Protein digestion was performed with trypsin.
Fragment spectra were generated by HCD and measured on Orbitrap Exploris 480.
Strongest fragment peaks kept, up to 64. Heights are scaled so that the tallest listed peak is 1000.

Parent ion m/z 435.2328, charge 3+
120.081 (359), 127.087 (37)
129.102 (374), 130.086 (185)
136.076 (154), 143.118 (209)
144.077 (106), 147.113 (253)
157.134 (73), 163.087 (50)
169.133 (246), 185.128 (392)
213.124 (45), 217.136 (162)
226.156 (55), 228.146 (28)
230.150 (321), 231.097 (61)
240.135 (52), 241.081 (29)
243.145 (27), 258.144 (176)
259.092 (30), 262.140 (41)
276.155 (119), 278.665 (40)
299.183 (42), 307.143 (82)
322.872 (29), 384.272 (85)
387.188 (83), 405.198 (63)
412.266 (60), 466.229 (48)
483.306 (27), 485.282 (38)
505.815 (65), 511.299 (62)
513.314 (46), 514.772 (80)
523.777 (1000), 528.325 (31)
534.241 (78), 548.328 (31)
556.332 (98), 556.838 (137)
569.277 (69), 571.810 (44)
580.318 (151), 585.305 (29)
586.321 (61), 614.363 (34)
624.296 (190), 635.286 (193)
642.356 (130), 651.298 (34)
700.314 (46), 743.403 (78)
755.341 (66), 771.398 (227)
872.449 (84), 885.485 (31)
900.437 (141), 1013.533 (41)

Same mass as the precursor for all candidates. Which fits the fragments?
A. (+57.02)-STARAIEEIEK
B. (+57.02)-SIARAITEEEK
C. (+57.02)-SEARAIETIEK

B - (+57.02)-SIARAITEEEK. In terms of matched b and y ions, the counts are 4 for A, 12 for B and 4 for C.

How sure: 0.85
Interpreted peaks: [(147.11, "y1"), (276.16, "y2"), (405.20, "y3"), (534.24, "y4"), (635.29, "y5"), (523.78, "y9++"), (580.32, "y10++"), (258.14, "b2"), (485.28, "b4"), (243.15, "b4++"), (278.67, "b5++"), (514.77, "b9++"), (129.10, "y1-H2O"), (130.09, "y1-NH3"), (387.19, "y3-H2O"), (571.81, "y10-NH3++"), (240.14, "b2-H2O"), (230.15, "a2"), (299.18, "internal ARA"), (412.27, "internal IARA")]